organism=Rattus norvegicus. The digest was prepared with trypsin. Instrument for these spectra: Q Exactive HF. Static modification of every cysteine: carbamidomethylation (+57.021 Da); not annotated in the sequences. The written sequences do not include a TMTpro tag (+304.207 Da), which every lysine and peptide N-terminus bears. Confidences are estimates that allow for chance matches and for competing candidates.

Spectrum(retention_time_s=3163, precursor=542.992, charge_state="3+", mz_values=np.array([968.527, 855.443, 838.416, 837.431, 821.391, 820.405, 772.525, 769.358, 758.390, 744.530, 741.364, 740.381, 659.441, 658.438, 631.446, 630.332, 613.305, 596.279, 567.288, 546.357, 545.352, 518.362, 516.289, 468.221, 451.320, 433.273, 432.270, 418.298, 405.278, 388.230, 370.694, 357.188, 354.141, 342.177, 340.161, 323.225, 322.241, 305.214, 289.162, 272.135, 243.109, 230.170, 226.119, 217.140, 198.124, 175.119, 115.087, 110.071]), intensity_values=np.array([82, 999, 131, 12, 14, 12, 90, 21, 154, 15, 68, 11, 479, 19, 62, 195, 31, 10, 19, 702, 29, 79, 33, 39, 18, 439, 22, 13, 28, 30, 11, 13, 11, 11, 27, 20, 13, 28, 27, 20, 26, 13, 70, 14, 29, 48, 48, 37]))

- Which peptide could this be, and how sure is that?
  * QIIIPQNQVNR - 99%

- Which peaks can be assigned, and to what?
  y_1 at 175.119, int PQ-CO at 198.124, int PQ at 226.119, int QN at 243.109, y_2-NH3 at 272.135, y_2 at 289.162, whole tag at 305.214, int PQN at 340.161, int NQV at 342.177, y_3 at 388.230, a_1 at 405.278, b_1 at 433.273, int PQNQ at 468.221, y_4 at 516.289, a_2 at 518.362, b_2 at 546.357, int PQNQV at 567.288, y_5-NH3 at 613.305, y_5 at 630.332, a_3 at 631.446, b_3 at 659.441, y_6-NH3 at 741.364, a_4 at 744.530, y_6 at 758.390, b_4 at 772.525, y_7-NH3 at 838.416, y_7 at 855.443, y_8 at 968.527

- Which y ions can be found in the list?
  y1, y2, y3, y4, y5, y6, y7 and y8.

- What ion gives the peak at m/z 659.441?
  At m/z 659.441 the ion is b_3, which denotes the first 3 residues (QII), charge 1+.